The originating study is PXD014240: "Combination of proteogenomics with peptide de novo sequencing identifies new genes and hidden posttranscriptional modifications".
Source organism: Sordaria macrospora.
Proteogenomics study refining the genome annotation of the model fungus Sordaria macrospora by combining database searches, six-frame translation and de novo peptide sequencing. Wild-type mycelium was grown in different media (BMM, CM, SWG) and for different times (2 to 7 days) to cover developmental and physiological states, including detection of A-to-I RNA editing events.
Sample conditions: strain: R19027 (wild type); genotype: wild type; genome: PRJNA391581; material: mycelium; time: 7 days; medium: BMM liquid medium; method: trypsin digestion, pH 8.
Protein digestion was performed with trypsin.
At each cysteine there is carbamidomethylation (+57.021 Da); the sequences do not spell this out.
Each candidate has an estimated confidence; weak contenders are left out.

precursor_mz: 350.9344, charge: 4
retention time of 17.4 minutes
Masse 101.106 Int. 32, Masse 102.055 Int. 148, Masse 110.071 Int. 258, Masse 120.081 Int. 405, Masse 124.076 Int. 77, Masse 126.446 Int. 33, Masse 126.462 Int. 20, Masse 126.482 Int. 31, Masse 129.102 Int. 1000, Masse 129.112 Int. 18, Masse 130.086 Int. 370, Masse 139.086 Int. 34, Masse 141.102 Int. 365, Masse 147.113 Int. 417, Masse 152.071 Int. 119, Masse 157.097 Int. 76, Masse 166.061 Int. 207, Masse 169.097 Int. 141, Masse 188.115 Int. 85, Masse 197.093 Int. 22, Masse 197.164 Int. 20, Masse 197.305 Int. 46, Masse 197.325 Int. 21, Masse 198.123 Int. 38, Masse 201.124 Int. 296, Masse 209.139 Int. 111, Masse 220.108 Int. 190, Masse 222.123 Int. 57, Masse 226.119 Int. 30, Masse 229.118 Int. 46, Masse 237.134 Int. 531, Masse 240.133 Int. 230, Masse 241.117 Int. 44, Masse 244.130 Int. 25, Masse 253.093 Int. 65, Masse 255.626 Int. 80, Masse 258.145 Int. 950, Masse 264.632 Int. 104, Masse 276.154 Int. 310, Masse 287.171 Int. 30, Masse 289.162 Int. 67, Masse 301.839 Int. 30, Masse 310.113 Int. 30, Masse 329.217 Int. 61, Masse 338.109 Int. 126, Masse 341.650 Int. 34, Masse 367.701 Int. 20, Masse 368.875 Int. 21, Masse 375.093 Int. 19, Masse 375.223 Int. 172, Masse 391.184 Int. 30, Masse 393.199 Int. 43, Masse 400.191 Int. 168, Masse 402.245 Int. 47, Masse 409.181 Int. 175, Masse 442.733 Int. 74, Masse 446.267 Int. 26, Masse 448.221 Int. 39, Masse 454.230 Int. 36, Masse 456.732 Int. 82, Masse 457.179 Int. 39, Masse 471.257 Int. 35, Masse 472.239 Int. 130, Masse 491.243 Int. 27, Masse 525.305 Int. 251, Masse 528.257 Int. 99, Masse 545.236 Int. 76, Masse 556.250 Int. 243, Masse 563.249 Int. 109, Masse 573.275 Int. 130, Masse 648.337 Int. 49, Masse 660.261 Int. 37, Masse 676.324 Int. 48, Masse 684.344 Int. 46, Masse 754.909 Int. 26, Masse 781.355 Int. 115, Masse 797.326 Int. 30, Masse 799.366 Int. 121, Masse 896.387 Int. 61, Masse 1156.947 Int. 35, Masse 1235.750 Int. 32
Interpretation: VHDGFKDLNVEK
Confidence in the match: 99%
Mods: none; Mass error: -0.8 ppm; Share of listed intensity explained: 65%; Backbone bonds with an ion: 9 of 11; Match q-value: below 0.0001; Species: Sordaria macrospora; Observed mass: 1399.708 Da; Order not shown by the fragments: V1-H2, D3-G4
Peak identities: 129.10 y1-H2O; 258.15 y2-H2O; 237.13 b2; 147.11 y1; 120.08 imm F; 130.09 y1-NH3; 276.15 y2; 201.12 int. DL-CO; 110.07 imm H; 556.25 b5; 409.18 b4; 375.22 y3; 400.19 b7²⁺; 102.06 imm E; 472.24 y4-NH3; 799.37 b7; 781.36 b7-H2O; 209.14 a2; 528.26 a5; 188.12 y3²⁺; 456.73 b8²⁺; 253.09 int. HD; 229.12 int. DL; 684.34 b6; 448.22 b8-NH3²⁺; 457.18 int. HDGF; 471.26 y4-H2O; 101.11 imm K; 391.18 b7-H2O²⁺; 310.11 int. HDG; 244.13 int. KD